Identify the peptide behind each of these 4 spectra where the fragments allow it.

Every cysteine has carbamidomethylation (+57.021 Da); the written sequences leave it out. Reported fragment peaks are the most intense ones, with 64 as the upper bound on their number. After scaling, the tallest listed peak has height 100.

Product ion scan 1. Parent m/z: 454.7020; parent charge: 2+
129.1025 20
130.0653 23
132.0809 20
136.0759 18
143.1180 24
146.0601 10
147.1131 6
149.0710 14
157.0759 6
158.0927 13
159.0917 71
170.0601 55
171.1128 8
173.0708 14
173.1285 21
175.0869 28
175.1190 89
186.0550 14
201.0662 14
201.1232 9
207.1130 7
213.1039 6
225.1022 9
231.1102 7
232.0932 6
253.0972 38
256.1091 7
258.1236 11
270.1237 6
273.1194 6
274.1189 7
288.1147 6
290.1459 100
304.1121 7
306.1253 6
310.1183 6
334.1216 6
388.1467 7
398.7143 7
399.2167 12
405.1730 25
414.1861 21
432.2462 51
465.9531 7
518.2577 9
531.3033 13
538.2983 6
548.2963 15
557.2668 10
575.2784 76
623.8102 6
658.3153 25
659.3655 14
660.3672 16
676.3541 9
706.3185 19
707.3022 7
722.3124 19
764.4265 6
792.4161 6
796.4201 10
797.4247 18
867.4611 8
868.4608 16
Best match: WM(+15.99)GLN(+0.98)DR
How sure: medium
Alternative assignments: W(+15.99)MGLN(+0.98)DR [very low]
Localization is not certain.
Fragment assignments (first sequence):
| m/z | ion |
|---|---|
| 290.1459 | y2 |
| 175.1190 | y1 |
| 575.2784 | y5 |
| 159.0917 | immonium W |
| 405.1730 | y3 |
| 658.3153 | y6-CH4SO |
| 722.3124 | y6 |
| 158.0927 | y1-NH3 |
| 557.2668 | y5-H2O |
| 518.2577 | y4 |
| 388.1467 | y3-NH3 |
| 334.1216 | b2 |
| 270.1237 | b2-CH4SO |
| 306.1253 | a2 |
| 273.1194 | y2-NH3 |

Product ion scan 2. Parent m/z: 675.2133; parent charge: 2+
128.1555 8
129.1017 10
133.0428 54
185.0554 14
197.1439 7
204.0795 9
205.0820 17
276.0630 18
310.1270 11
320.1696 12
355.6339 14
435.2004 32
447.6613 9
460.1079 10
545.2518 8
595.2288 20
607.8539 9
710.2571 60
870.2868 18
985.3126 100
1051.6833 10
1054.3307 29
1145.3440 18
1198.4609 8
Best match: RYDCDCDCAD
How sure: high
Error: +0.2 ppm | Matched intensity: 72% | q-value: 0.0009
Fragment assignments:
| m/z | ion |
|---|---|
| 985.3126 | b7 |
| 710.2571 | b5 |
| 133.0428 | immonium C(cam) |
| 435.2004 | b3 |
| 595.2288 | b4 |
| 276.0630 | DC internal |
| 870.2868 | b6 |
| 1145.3440 | b8 |
| 205.0820 | y2 |
| 355.6339 | b5²⁺ |
| 320.1696 | b2 |

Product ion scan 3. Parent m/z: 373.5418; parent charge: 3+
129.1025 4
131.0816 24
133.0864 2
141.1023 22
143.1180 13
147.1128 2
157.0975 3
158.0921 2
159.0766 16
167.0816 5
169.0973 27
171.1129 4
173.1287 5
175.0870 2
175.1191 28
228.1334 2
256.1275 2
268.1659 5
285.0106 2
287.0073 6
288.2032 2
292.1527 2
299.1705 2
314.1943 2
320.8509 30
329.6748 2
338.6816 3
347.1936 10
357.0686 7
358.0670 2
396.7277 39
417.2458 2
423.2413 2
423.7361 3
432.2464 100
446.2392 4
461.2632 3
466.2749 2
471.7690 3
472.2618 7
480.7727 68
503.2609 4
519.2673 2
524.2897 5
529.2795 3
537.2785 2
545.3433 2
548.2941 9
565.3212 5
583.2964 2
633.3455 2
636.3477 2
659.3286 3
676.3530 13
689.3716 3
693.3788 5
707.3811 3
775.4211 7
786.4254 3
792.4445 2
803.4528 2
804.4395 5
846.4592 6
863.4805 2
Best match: ASPAVQSFRR
How sure: high
Error: +3.9 ppm | Matched intensity: 84% | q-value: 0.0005
Fragment assignments:
| m/z | ion |
|---|---|
| 432.2464 | y7²⁺ |
| 480.7727 | y8²⁺ |
| 396.7277 | y6²⁺ |
| 320.8509 | y8³⁺ |
| 175.1191 | y1 |
| 169.0973 | PA internal |
| 131.0816 | a2 |
| 141.1023 | PA-CO internal |
| 159.0766 | b2 |
| 143.1180 | AV-CO internal |
| 676.3530 | y5-NH3 |
| 347.1936 | y5²⁺ |
| 548.2941 | y4-NH3 |
| 472.2618 | y8-NH3²⁺ |
| 775.4211 | y6-NH3 |
| 846.4592 | y7-NH3 |
| 268.1659 | PAV internal |
| 565.3212 | y4 |
| 524.2897 | y9²⁺ |
| 693.3788 | y5 |
| 171.1129 | AV internal |
| 338.6816 | y5-NH3²⁺ |
| 471.7690 | y8-H2O²⁺ |
| 423.7361 | y7-NH3²⁺ |
| 461.2632 | y3-NH3 |
| 228.1334 | a3 |
| 423.2413 | y7-H2O²⁺ |
| 792.4445 | y6 |
| 314.1943 | y2-NH3 |
| 863.4805 | y7 |
| 519.2673 | QSFR internal |
| 299.1705 | AVQ internal |
| 158.0921 | y1-NH3 |
| 256.1275 | b3 |

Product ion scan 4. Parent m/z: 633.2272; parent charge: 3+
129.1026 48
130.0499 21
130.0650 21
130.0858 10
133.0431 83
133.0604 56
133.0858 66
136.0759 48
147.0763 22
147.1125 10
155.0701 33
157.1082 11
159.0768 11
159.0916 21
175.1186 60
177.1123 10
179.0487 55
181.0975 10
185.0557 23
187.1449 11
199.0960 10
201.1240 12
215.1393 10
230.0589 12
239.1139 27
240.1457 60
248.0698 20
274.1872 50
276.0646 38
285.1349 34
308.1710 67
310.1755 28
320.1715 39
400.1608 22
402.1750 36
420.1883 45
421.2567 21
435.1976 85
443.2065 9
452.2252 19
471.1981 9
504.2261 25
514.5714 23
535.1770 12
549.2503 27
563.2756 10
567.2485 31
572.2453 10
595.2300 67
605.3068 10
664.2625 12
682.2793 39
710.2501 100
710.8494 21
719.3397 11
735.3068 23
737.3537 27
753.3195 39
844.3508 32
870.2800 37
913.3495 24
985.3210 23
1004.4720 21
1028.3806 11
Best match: RYDCDCDCADFHTY
How sure: high
Error: +5.1 ppm | Matched intensity: 42% | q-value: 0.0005
Fragment assignments:
| m/z | ion |
|---|---|
| 710.2501 | b5 |
| 435.1976 | b3 |
| 133.0431 | immonium C(cam) |
| 595.2300 | b4 |
| 136.0759 | immonium Y |
| 420.1883 | y3 |
| 320.1715 | b2 |
| 682.2793 | y5 |
| 753.3195 | y6 |
| 870.2800 | b6 |
| 402.1750 | y3-H2O |
| 567.2485 | y4 |
| 549.2503 | y4-H2O |
| 913.3495 | y7 |
| 735.3068 | y6-H2O |
| 985.3210 | b7 |
| 400.1608 | DFH internal |
| 664.2625 | y5-H2O |
| 1028.3806 | y8 |
| 471.1981 | ADFH internal |

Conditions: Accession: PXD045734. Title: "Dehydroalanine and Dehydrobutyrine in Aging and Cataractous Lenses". Sample from Homo sapiens. Digested with trypsin. The peptide ions were fragmented by HCD; the mass spectrometer was Q Exactive.